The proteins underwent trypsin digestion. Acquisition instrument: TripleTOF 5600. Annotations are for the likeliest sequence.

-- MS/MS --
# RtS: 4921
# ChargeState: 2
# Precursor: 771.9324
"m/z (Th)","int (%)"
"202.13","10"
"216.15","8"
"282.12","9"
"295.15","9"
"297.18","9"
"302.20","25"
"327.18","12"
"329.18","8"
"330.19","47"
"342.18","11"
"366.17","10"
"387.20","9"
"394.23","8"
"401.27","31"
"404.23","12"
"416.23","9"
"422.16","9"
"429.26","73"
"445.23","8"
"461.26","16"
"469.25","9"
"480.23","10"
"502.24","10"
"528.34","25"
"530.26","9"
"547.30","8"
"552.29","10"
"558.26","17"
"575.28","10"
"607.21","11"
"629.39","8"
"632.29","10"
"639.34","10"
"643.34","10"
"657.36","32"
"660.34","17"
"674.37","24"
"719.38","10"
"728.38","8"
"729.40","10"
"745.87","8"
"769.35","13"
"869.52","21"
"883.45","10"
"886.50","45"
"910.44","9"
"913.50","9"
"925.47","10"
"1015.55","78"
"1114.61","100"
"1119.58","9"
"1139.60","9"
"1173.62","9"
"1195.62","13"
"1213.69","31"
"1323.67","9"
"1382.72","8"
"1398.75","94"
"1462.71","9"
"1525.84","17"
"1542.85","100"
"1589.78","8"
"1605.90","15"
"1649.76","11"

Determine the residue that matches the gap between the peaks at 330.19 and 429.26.
The gap comes to 99.07. The residue that fits is valine (V), residue mass 99.07.

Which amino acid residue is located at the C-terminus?
Arginine, symbol R.

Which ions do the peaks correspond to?
y(3) +TQR = 404.23, y(5) +NG = 575.28, y(6) +V = 674.37, y(8) +LV = 886.50, y(9) +E = 1015.55, y(10) +V = 1114.61, y(11) +V = 1213.69, b(1) +(itraq4)-G = 202.13, b(2) +Q = 330.19, b(3) +V = 429.26, b(5) +VE = 657.36, b(7) +LV = 869.52, y(3)-NH3 = 387.20, y(5)-NH3 = 558.26, a(3) = 401.27

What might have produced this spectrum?
(itraq4)-GQVVELVVNGTQR - 0.99